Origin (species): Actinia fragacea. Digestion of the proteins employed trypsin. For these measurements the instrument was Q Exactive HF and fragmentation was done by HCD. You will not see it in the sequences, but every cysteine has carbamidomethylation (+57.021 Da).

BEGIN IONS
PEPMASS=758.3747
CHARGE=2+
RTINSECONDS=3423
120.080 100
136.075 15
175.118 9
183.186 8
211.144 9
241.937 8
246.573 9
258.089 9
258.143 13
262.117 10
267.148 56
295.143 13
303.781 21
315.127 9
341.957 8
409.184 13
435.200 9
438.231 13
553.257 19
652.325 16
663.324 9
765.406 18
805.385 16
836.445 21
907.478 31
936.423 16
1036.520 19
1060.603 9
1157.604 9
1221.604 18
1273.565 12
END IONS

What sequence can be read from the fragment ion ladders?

Taking the precursor at m/z 758.3747 with its charge of 2+, we get a neutral mass of 1514.735 Da.

y series, read from the C-terminus, starting from water plus a proton (19.018):
y? 438.231: +419.213 = an unread stretch
y? 553.257: +115.026 = D
y? 652.325: +99.068 = V
y? 765.406: +113.081 = L/I
y? 836.445: +71.039 = A
y? 907.478: +71.033 = A
y? 1036.520: +129.042 = E
y? 1221.604: +185.084 = a gap that could be A + N, or G + Q
Spacing between the final y ion and MH+: 294.14 = tentatively F + F

b series read N-terminus first; origin at a proton (1.007):
b2 295.143: +294.136 = tentatively F + F
b3 409.184: +114.041 = N

Given the precursor mass, the b ion at 409.184 and the y ion at 1036.520 break bonds that are 71.05 apart: A

From these steps alone: [294.136 Da]NAEAALVD[419.213 Da]. L = Leu or Ile.

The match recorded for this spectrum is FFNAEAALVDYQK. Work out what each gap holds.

FF accounts for the 294.136 gap (calc. 294.137).
YQK accounts for the 419.213 gap (calc. 419.217).
Its calculated mass is 1514.741 Da, and the precursor gives 1514.735.

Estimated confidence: 99%
Assignments: {"y3+": 438.231, "y4+": 553.257, "y5+": 652.325, "y6+": 765.406, "y7+": 836.445, "y8+": 907.478, "y9+": 1036.520, "y11+": 1221.604, "b2+": 295.143, "b3+": 409.184, "y2-NH3+": 258.143, "a2+": 267.148, "internal FN": 262.117, "internal NAE": 315.127, "Imm-F": 120.080, "Imm-Y": 136.075}